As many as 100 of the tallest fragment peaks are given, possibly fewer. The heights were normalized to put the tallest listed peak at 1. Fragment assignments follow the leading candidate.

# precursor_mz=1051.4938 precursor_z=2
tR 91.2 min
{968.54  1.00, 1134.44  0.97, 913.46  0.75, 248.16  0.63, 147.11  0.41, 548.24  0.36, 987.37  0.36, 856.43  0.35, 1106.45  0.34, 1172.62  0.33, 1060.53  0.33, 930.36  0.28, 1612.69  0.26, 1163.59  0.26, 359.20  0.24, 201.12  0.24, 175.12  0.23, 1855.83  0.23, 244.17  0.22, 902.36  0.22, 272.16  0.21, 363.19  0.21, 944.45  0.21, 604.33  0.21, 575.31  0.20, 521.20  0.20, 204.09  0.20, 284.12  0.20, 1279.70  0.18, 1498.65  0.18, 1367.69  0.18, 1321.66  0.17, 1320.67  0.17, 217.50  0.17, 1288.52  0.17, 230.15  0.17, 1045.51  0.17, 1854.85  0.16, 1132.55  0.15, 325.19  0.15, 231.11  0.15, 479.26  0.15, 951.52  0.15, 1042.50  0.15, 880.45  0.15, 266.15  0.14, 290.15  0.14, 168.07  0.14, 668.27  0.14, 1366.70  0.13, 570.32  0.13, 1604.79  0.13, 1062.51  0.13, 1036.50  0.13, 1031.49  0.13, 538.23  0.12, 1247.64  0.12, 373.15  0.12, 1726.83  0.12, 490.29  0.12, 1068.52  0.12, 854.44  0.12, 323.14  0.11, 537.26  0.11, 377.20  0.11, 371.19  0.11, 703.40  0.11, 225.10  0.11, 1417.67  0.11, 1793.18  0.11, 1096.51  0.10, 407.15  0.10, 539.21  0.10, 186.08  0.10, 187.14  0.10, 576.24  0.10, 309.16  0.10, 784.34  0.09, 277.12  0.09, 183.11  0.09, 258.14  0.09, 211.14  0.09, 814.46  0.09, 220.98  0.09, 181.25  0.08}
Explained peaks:
147.11,y1
230.15,y2-18
231.11,a2
248.16,y2
325.19,int(PLN)
359.20,y3-18
377.20,y3
479.26,int(PGPLN)
490.29,y4
576.24,b5
604.33,y5
814.46,y7
902.36,a8
930.36,b8
951.52,y9-17
968.54,y9
987.37,b9
1042.50,precursor-18(2+)
1106.45,a10
1134.44,b10
1172.62,y11
1288.52,b12
1366.70,y13
1498.65,b14
1612.69,b15
1854.85,b17
Plausible peptides:
1. (pyro)-QFGPYC(cam)GHGFPGPLNIETK (0.99)
Theoretical neutral mass: 2100.9727 Da | Share of listed intensity explained: 43% | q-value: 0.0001 | Organism: Homo sapiens | Neutral mass: 2100.973 Da | Order not fixed by the main ion series: Q1-Y5, G7-H8, P11-G12, P13-L14

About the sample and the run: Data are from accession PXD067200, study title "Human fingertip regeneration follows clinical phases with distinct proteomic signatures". Origin (species): Homo sapiens. Sample details: material: wound fluid; clinical group: fingertip amputation wound; treatment: silicone finger cap. The protease here was trypsin. Acquired on Q Exactive HF.